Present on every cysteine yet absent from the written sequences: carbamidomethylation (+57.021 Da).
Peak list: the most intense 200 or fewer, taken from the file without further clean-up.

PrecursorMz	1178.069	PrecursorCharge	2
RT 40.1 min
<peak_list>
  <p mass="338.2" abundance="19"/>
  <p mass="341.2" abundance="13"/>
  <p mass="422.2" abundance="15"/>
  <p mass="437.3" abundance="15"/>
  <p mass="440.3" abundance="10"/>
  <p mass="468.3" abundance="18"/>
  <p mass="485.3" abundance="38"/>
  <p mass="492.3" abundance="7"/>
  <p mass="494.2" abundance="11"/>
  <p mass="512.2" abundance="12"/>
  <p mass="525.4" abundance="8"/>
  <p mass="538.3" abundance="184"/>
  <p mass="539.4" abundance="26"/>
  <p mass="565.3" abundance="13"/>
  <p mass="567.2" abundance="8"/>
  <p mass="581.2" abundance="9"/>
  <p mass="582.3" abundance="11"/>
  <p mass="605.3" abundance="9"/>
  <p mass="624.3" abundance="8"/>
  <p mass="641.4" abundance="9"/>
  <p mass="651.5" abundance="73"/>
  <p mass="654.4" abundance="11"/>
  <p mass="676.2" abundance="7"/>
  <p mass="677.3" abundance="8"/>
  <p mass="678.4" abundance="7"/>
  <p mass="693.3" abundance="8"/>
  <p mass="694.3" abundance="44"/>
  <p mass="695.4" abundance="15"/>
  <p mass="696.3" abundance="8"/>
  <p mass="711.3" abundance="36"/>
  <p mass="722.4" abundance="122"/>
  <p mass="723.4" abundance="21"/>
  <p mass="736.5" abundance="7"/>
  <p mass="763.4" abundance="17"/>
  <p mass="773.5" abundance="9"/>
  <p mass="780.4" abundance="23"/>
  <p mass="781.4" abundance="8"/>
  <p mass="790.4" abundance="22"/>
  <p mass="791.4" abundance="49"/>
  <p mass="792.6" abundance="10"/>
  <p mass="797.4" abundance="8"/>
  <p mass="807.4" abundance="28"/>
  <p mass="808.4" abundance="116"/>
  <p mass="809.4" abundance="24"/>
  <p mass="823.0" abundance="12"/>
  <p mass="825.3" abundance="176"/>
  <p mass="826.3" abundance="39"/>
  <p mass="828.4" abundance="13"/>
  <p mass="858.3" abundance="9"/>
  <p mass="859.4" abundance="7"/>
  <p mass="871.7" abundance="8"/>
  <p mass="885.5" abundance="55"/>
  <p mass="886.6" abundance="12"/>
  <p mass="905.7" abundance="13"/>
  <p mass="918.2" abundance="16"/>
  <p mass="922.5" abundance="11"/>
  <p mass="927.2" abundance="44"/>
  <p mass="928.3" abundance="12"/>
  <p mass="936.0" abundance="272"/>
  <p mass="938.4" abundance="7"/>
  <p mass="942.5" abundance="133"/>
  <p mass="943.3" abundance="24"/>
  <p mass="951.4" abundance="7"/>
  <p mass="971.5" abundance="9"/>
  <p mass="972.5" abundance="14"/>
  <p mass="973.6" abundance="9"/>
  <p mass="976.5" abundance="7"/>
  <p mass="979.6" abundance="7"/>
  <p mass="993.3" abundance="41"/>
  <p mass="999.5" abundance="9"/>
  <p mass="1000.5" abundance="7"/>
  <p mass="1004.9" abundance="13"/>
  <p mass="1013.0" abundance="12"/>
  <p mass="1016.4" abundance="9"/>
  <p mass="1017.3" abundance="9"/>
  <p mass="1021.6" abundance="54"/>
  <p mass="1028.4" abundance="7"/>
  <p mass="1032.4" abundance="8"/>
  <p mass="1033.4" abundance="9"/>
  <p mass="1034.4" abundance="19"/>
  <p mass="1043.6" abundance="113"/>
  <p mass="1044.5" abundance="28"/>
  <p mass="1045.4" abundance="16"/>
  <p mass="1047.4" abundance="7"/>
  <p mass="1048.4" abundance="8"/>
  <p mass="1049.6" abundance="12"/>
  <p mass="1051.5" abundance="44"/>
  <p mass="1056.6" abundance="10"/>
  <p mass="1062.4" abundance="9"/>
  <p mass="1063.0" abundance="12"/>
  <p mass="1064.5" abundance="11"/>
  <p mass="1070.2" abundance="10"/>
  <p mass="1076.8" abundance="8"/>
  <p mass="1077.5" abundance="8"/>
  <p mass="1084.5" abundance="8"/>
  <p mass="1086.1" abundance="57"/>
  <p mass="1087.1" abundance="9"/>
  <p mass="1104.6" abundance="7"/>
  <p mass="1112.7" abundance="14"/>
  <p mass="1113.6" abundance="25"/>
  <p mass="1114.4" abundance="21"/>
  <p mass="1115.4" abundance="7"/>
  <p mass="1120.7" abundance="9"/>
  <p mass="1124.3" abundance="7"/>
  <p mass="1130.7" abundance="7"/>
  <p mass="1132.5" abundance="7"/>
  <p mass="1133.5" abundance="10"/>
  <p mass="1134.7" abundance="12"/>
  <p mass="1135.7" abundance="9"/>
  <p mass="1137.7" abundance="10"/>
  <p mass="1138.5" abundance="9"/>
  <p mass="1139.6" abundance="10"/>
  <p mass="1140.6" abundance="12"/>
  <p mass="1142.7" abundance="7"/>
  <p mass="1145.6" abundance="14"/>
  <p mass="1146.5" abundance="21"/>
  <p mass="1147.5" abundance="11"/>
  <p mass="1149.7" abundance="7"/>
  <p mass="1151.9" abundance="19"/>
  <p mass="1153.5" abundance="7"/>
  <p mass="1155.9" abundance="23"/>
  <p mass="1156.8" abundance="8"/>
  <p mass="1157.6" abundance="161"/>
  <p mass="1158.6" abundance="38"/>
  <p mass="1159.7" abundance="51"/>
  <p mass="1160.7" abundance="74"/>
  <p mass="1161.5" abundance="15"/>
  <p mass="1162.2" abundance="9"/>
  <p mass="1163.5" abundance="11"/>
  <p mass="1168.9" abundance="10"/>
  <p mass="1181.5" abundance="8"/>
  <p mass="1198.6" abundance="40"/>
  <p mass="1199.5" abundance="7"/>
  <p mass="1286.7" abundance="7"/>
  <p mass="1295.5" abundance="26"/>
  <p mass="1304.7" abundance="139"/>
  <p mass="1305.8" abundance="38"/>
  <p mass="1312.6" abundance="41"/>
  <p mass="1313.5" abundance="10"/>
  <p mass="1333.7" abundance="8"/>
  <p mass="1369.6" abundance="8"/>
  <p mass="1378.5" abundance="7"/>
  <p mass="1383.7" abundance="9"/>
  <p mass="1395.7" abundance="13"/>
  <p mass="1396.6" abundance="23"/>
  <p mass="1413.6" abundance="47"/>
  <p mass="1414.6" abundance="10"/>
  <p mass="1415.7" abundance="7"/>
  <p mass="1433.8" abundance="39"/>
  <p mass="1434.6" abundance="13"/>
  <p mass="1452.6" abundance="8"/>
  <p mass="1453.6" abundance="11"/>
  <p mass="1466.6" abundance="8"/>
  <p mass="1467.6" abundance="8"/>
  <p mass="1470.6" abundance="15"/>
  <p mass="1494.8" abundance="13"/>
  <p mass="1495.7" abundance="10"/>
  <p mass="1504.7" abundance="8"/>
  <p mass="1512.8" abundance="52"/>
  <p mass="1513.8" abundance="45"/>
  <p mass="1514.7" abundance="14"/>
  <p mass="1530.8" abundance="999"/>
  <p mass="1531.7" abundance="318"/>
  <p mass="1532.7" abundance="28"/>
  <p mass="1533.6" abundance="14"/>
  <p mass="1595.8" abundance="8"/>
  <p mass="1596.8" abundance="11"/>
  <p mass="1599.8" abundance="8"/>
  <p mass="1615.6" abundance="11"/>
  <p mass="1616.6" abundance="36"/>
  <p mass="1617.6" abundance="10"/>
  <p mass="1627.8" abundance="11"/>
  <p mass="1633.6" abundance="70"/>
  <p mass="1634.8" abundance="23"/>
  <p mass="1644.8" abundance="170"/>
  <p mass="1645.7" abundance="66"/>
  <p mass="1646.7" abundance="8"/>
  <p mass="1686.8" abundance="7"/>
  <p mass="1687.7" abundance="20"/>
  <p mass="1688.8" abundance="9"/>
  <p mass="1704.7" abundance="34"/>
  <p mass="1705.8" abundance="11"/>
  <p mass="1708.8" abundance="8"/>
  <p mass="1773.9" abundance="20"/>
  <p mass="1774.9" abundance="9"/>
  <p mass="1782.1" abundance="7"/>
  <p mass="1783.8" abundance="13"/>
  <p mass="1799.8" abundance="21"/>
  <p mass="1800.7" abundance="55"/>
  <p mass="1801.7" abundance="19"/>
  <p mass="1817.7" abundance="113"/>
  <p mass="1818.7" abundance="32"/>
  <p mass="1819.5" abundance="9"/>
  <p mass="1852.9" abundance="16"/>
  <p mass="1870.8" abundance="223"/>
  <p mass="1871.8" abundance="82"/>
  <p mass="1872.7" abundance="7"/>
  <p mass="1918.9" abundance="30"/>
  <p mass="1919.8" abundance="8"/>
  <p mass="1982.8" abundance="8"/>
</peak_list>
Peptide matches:
- ALEGNPENPEFNTGYAITVYR (confident)
Mods: none
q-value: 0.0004
Observed mass: 2354.123 Da
Residues whose order the peaks leave open: A1-L2, G4-N5, V19-R21
Annotated peaks:
m/z 538.3: y4
m/z 651.5: y5
m/z 722.4: y6
m/z 885.5: y7
m/z 942.5: y8
m/z 1043.6: y9
m/z 1157.6: y10
m/z 1304.7: y11
m/z 1433.8: y12
m/z 1530.8: y13
m/z 1644.8: y14
m/z 1773.9: y15
m/z 1870.8: y16
m/z 936.0: y16 2+
m/z 1021.6: y18 2+
m/z 1086.1: y19 2+
m/z 485.3: b5
m/z 711.3: b7
m/z 825.3: b8
m/z 1051.5: b10
m/z 1198.6: b11
m/z 1312.6: b12
m/z 1413.6: b13
m/z 1633.6: b15
m/z 1704.7: b16
m/z 1817.7: b17
m/z 1918.9: b18
m/z 1512.8: y13-H2O
m/z 694.3: b7-NH3
m/z 807.4: b8-H2O
m/z 808.4: b8-NH3
m/z 1295.5: b12-NH3
m/z 1396.6: b13-NH3
m/z 1616.6: b15-NH3
m/z 1799.8: b17-H2O
m/z 1800.7: b17-NH3
m/z 539.4: y4 13C
m/z 695.4: b7-NH3 13C
m/z 723.4: y6 13C
m/z 809.4: b8-NH3 13C
m/z 826.3: b8 13C
m/z 886.6: y7 13C
m/z 943.3: y8 13C
m/z 1044.5: y9 13C
m/z 1158.6: y10 13C
m/z 1199.5: b11 13C
m/z 1305.8: y11 13C
m/z 1313.5: b12 13C
m/z 1414.6: b13 13C
m/z 1434.6: y12 13C
m/z 1531.7: y13 13C
m/z 1617.6: b15-NH3 13C
m/z 1634.8: b15 13C
m/z 1645.7: y14 13C
m/z 1705.8: b16 13C
m/z 1774.9: y15 13C
m/z 1801.7: b17-NH3 13C
m/z 1818.7: b17 13C
m/z 1871.8: y16 13C
m/z 1919.8: b18 13C

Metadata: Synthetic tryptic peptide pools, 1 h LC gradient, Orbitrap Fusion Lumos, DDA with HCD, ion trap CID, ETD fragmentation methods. Sample conditions: run type: standard; material: synthetic tryptic peptide pool. The peptide ions were fragmented by CID. MS2 resolution: low (0.5 m/z tolerance). The sample consists of synthetic peptides.